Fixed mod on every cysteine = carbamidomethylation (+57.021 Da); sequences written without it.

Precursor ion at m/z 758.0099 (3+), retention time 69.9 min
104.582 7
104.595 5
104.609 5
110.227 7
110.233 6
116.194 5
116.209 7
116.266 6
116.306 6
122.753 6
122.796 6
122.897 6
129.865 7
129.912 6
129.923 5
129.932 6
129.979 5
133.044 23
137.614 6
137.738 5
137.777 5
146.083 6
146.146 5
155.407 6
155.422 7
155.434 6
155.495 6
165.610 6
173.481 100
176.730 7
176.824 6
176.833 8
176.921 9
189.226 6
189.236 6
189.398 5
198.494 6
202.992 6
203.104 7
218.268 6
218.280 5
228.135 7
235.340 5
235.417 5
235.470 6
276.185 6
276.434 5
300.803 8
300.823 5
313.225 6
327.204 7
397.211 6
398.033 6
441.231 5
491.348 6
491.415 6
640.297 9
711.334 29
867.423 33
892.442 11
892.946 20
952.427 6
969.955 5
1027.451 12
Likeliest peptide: IGGIVANNASGMCCGVAENSYK
Estimated confidence: 90%
Alternatives: nothing close
Modified residues: only the fixed ones | Chemical formula: C92H150N28O33S3 | Precursor mass error: -0.2 ppm | Matched intensity: 21% | Backbone bonds with an ion: 6 of 21 | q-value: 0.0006 | Measured neutral mass: 2271.008 Da
Assigned peaks:
immonium C(cam)	133.044
b3	228.135
y3	397.211
y5	640.297
y6	711.334
y8	867.423
y9	1027.451

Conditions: Organism(s): Nitratidesulfovibrio vulgaris str. Hildenborough. Sample conditions: strain: Hildenborough DSM 644; material: whole cell pellet; treatment: no sulfamethoxazole; dose: 0 µM; medium: hydrogen, acetate, sulfate; time: day 31, late stationary phase; extract: tryptic digest of crude extract. Digestion was done with trypsin. Spectra from Orbitrap Fusion, fragmentation method HCD.